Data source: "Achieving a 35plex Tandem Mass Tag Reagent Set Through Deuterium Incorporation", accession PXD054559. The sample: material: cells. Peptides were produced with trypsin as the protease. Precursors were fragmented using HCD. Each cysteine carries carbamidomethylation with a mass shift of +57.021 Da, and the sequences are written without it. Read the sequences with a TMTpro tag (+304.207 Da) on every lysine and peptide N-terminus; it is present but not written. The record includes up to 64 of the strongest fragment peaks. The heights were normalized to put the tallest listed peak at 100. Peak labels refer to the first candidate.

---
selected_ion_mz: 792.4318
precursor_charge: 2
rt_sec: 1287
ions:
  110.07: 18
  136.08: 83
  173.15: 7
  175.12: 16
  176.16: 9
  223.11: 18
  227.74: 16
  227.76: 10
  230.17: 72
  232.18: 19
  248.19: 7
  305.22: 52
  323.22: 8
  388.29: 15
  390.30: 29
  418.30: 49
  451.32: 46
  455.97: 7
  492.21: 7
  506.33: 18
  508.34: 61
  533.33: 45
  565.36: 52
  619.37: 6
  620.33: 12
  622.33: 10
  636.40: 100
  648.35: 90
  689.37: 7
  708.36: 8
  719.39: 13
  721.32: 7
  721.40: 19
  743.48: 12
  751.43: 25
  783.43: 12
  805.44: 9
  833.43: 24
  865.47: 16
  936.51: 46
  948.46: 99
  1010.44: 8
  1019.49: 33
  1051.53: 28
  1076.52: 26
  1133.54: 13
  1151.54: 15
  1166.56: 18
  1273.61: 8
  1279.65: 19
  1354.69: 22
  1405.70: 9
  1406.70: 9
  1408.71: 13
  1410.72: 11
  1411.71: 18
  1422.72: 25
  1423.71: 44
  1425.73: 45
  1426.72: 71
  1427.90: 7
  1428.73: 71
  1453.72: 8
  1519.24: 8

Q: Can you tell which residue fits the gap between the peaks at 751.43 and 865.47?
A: gap=114.04; residue=asparagine (N); residue mass=114.04

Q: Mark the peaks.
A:
305.22	intact tag
390.30	a1
418.30	b1
451.32	y1
508.34	y2
533.33	b2
565.36	y3
619.37	y4-NH3
636.40	y4
648.35	b3
719.39	b4
751.43	y5
783.43	prec-H2O²⁺
805.44	a5
833.43	b5
865.47	y6
936.51	y7
948.46	b6
1019.49	b7
1051.53	y8
1076.52	b8
1133.54	b9
1166.56	y9

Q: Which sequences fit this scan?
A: LDDANDAGGK (prob. 99%)

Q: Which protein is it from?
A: DNA topoisomerase 2-beta (TOP2B, Q02880), residues 462 to 471.

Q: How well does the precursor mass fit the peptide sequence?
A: The calculated m/z equals 792.4297; accordingly, the error equals +2.7 ppm.